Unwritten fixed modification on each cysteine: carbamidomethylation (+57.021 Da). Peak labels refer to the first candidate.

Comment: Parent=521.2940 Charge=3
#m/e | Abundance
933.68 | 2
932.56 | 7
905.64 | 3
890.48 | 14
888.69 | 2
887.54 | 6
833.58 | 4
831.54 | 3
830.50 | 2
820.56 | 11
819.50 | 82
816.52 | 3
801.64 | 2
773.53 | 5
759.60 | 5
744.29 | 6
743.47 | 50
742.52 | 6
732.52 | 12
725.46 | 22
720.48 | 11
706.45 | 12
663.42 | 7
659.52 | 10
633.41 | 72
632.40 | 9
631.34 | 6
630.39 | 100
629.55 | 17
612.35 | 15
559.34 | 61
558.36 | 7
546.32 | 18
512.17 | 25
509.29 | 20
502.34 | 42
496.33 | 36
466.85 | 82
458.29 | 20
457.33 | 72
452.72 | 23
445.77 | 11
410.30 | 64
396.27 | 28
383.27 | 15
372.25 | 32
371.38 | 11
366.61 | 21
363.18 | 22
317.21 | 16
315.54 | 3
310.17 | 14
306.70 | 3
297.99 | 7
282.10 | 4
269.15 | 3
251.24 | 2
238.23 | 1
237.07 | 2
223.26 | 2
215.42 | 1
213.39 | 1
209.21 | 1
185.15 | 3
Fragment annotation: y6 at 630.39, b9^2+ at 466.85, b8 at 819.50, b8^2+ at 410.30, y5 at 559.34, y7 at 743.47, b10^2+ at 502.34, y7^2+ at 372.25, y4 at 458.29, y6-H2O at 612.35, b7 at 720.48, y3 at 371.38, b8 13C at 820.56, b9 at 932.56, b6 at 663.42, y6 13C at 631.34, y7 13C at 744.29, b9 13C at 933.68
Proposed sequence: ITHLPTGVIATSSEK[Label:13C(6)15N(2)] - very strong
Mods: a heavy SILAC label on K15; Chemical formula: C62[13C]6H116N16[15N]2O23; Mass error: -0.1 ppm; Bonds covered: 7 of 14; From protein: Peptide chain release factor 1 (prfA, A6QIW2); Protein's organism: Staphylococcus aureus; Measured neutral mass: 1560.860 Da; Order not fixed by the main ion series: I1-T6, S13-K15

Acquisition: The sample is from Staphylococcus aureus subsp. aureus str. Newman. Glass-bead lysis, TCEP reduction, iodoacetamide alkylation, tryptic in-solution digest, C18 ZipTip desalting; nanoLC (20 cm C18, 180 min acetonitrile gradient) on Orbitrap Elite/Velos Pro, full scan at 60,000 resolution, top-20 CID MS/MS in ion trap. Sample conditions: strain: Newman; material: cells; medium: chemically defined medium without methionine; treatment: methionine addition after methionine deprivation; dose: 10 mM methionine. Enzymatic digestion was performed using trypsin. Fragments were measured at unit resolution, so match them within 0.5 m/z.